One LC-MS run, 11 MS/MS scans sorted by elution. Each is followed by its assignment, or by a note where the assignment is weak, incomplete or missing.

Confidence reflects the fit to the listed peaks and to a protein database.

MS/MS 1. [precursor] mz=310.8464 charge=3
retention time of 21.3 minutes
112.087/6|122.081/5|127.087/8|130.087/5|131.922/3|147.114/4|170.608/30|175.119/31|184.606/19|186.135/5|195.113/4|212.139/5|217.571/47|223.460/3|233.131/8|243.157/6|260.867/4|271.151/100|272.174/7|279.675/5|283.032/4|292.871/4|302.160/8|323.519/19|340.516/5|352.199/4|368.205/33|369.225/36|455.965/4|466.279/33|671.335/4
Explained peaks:
y1	175.119
y2	272.174
y3	369.225
y4	466.279
b2	271.151
b3	368.205
b3^2+	184.606
b4^2+	233.131
y3-NH3	352.199
a1	186.135
a2	243.157
int. PP	195.113
imm. R-NH3	112.087
Ranked matches:
1. [+57.0215]-RGPPPPPR, more likely than not, 70%
Measured neutral mass: 929.517 Da

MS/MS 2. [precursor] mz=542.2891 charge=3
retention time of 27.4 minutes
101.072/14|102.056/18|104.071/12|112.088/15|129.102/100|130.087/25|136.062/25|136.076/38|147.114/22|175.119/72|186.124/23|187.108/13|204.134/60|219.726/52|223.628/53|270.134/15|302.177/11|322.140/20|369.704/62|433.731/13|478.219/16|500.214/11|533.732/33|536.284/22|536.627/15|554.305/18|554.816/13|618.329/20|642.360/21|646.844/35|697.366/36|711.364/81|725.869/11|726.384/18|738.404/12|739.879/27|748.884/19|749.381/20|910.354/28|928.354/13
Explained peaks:
y1	147.114
y2	204.134
b6	738.404
b6^2+	369.704
b7^2+	433.731
b9^2+	554.305
b10^2+	618.329
b11^2+	646.844
b12^2+	711.364
b13^2+	739.879
y1-NH3	130.087
y2-NH3	187.108
y12-H2O^2+	697.366
y13-H2O^2+	725.869
y13-NH3^2+	726.384
a1	129.102
a2	186.124
prec-H2O^3+	536.284
imm. Q	101.072
imm. E	102.056
imm. R-NH3	112.088
Ranked matches:
1. [+57.0215]-VGRRPDQQLQGEGK, about even, 55%
2. VGRRPD[+57.0215]QQLQGEGK, less likely, 10%
Positional isomers that this scan does not fully resolve.
Measured neutral mass: 1623.845 Da

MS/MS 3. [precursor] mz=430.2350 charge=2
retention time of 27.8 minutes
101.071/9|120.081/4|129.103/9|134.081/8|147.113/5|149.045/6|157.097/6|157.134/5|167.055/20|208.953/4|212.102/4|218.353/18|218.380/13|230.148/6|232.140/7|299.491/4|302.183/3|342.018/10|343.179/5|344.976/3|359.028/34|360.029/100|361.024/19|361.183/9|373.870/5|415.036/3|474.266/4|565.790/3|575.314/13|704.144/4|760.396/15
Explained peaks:
y2	361.183
y3	474.266
y4	575.314
y6	760.396
b2	157.097
y5-H2O^2+	343.179
a2	129.103
imm. Q	101.071
Ranked matches:
1. VGQTIE[+57.0215]R, less likely, 30%
Measured neutral mass: 858.455 Da

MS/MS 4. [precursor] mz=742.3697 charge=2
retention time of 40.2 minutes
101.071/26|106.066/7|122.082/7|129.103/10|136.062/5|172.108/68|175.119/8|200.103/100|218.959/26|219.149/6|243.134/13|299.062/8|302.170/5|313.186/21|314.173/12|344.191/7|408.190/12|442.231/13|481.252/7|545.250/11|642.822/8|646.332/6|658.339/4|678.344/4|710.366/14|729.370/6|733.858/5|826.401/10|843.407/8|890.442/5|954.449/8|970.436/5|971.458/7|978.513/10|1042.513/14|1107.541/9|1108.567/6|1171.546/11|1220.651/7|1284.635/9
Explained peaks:
y3	408.190
y4	545.250
y5	658.339
y6	729.370
y7	843.407
y8	971.458
y9	1042.513
y10	1171.546
y11	1284.635
y11^2+	642.822
y12^2+	678.344
b2	200.103
b3	313.186
b4	442.231
b8	826.401
y1-H2O	129.103
y3-CH4SO	344.191
y4-CH4SO	481.252
y8-NH3	954.449
y9-CH4SO	978.513
a1	101.071
a2	172.108
prec-CH4SO^2+	710.366
prec-NH3^2+	733.858
int. LE	243.134
int. ALE	314.173
Ranked matches:
1. [+57.0215]-AALEAQNALHNM[+15.9949]K, highly likely, 85%
Modifications: carbamidomethylation on the N-terminus and oxidation on M12
Calculated monoisotopic mass: 1482.7249 Da
Intensity explained: 79%
Taxon: Homo sapiens
Measured neutral mass: 1482.725 Da

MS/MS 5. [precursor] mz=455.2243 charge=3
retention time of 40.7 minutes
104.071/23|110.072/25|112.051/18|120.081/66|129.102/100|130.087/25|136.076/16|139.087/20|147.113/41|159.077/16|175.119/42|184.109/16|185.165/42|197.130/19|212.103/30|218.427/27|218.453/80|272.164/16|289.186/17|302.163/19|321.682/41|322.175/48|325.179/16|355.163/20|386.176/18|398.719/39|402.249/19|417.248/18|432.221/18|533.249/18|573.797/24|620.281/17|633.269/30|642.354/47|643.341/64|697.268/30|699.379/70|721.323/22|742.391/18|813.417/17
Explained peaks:
y1	147.113
y3	289.186
y4	417.248
y6	643.341
y6^2+	322.175
b3	386.176
b4	533.249
b5	620.281
b6	721.323
y1-H2O	129.102
y1-NH3	130.087
y3-NH3	272.164
y8-H2O	813.417
int. PEQ	355.163
imm. F	120.081
Ranked matches:
1. N[+0.9840]NRFSTPEQAAK, about even, 55%
2. NN[+0.9840]RFSTPEQAAK, about even, 45%
Positional isomers that this scan does not fully resolve.
Taxon: Homo sapiens
Measured neutral mass: 1362.651 Da

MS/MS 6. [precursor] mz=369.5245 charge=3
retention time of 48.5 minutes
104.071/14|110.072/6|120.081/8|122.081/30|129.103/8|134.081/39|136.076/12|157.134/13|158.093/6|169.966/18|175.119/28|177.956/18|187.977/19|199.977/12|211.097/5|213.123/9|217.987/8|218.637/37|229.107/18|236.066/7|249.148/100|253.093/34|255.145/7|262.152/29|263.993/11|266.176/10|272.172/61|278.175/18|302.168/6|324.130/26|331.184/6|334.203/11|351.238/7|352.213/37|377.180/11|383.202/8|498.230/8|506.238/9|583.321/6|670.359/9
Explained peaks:
y1	175.119
y2	272.172
y3	383.202
y5	583.321
y6	670.359
y9^3+	331.184
b2	253.093
b3	324.130
y1-NH3	158.093
y2-NH3	255.145
b5-H2O	506.238
imm. H	110.072
Ranked matches:
1. DHAISLSE[-18.0106]PR, about even, 55%
2. DHAISLS[-18.0106]EPR, less likely, 25%
3. DHAIS[-18.0106]LSEPR, less likely, 5%
Positional isomers that this scan does not fully resolve.
Taxon: Homo sapiens
Measured neutral mass: 1105.552 Da

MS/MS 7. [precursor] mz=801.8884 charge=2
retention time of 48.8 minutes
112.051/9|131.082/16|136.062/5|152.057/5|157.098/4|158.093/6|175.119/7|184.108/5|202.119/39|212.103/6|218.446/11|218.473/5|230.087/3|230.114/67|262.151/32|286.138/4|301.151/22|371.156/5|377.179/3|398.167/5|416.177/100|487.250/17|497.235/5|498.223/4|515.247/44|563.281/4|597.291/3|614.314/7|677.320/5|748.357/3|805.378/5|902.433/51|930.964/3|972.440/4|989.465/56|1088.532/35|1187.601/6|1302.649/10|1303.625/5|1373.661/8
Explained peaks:
y1	175.119
y2	262.151
y3	377.179
y5	563.281
y6	677.320
y7	748.357
y8	805.378
y9	902.433
y10	989.465
y11	1088.532
y12	1187.601
y14	1373.661
b2	230.114
b3	301.151
b4	416.177
b5	515.247
b6	614.314
y1-NH3	158.093
y10-NH3	972.440
b2-H2O	212.103
b4-H2O	398.167
b5-H2O	497.235
a1	131.082
a2	202.119
a5	487.250
int. ADV	286.138
Ranked matches:
1. [+57.0215]-TAADVVSPGANSVDSR, about even, 60%
Measured neutral mass: 1601.762 Da

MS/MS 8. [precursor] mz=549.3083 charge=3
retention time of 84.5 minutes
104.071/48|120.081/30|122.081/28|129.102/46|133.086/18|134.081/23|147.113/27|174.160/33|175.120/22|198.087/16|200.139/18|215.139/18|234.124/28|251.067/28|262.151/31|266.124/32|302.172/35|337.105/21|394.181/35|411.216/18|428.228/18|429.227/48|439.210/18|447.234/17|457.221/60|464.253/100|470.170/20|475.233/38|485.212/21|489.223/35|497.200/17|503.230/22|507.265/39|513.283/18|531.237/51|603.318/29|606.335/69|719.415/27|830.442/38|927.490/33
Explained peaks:
y1	147.113
y7	830.442
y8	927.490
y8^2+	464.253
b2	266.124
b3	394.181
b4	507.265
b5	606.335
b6	719.415
y1-H2O	129.102
int. PPC[+57.0215]D	470.170
Ranked matches:
1. AH[+57.0215]QLVLPPC[+57.0215]DVVIK, about even, 45%
2. [+57.0215]-AHQLVLPPC[+57.0215]DVVIK, less likely, 25%
Positional isomers that this scan does not fully resolve.
Measured neutral mass: 1644.903 Da

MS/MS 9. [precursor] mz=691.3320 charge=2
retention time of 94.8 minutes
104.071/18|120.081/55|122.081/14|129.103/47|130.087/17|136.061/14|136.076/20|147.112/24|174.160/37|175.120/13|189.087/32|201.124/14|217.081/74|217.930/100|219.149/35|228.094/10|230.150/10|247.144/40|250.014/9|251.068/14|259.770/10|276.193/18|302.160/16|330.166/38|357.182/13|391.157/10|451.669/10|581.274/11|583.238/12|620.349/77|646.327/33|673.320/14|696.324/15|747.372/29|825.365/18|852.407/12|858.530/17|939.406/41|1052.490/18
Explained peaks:
y1	147.112
y5	583.238
y6	696.324
y7	825.365
y8	939.406
y9	1052.490
b2	217.081
b3	330.166
y1-H2O	129.103
y1-NH3	130.087
y2-NH3	201.124
a2	189.087
Ranked matches:
1. SELLNELM[+31.9898]DSAK, highly likely, 85%
Modifications: dioxidation on M8
Calculated monoisotopic mass: 1380.6443 Da
Intensity explained: 34%
Taxon: Homo sapiens
Measured neutral mass: 1380.649 Da

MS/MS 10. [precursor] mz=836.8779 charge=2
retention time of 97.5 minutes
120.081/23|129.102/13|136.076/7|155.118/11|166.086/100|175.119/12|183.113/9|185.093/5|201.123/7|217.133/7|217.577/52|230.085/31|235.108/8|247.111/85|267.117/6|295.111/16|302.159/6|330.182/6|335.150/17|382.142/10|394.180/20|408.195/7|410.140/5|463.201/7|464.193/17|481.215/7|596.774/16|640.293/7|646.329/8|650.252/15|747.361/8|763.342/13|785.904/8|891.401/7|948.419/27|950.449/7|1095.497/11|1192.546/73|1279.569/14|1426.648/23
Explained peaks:
y1	175.119
y2	335.150
y3	464.193
y4	650.252
y5	763.342
y6	891.401
y7	948.419
y8	1095.497
y9	1192.546
y9^2+	596.774
y10	1279.569
y10^2+	640.293
y11	1426.648
b2	247.111
b3	394.180
b4	481.215
b2-CH4SO	183.113
b3-CH4SO	330.182
b4-H2O	463.201
int. SP	185.093
int. FS	235.108
int. M[+15.9949]F-CO	267.117
int. M[+15.9949]F	295.111
int. M[+15.9949]FS	382.142
imm. F	120.081
Ranked matches:
1. VM[+15.9949]FSPFGQIE[+57.0215]EC[+57.0215]R, more likely than not, 75%
Measured neutral mass: 1671.741 Da

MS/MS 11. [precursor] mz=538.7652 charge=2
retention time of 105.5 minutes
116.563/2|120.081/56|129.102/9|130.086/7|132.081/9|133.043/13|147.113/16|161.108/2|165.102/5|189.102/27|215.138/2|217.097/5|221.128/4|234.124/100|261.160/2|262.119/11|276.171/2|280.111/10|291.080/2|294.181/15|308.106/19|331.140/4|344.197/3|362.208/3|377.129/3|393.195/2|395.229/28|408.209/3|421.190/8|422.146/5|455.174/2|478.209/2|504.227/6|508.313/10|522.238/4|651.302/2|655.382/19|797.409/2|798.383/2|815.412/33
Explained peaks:
y1	147.113
y2	294.181
y3	395.229
y4	508.313
y5	655.382
y6	815.412
y6^2+	408.209
b2	262.119
b3	422.146
y1-H2O	129.102
y1-NH3	130.086
y2-H2O	276.171
y6-H2O	797.409
y6-NH3	798.383
a2	234.124
int. IT	215.138
int. FI	261.160
int. FC[+57.0215]-CO	280.111
int. FC[+57.0215]	308.106
int. FIT-H2O	344.197
int. FIT	362.208
int. C[+57.0215]FI	421.190
int. FC[+57.0215]F	455.174
int. C[+57.0215]FIT	522.238
imm. F	120.081
imm. C(cam)	133.043
Ranked matches:
1. [+57.0215]-GFC[+57.0215]FITFK, more likely than not, 70%
Measured neutral mass: 1075.516 Da

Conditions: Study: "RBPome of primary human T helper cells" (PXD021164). Sample source (organism): Homo sapiens. The study maps RNA-binding proteins (the RBPome) of primary T helper cells by UV crosslinking followed by oligo-dT RNA interactome capture and orthogonal organic phase separation. This human RNA interactome capture subset compares UV-crosslinked with non-crosslinked CD4+ T cell blasts cultured under TH0 conditions from separate donors, plus one induced regulatory T cell sample. UV crosslinking, oligo-dT capture, RNase A elution, acetone precipitation, urea denaturation, reduction/alkylation, Lys-C/trypsin digestion, C18 StageTip; EASY-nLC 1000, 50 cm C18 column, 100-min gradient, Q Exactive HF-X, DDA top 12 HCD, positive mode. Sample details: material: induced regulatory CD4+ T cells; treatment: UV crosslinking; extract: oligo-dT RNA interactome capture eluate, RNase treated. The proteins were cleaved with trypsin. Fragmentation: HCD.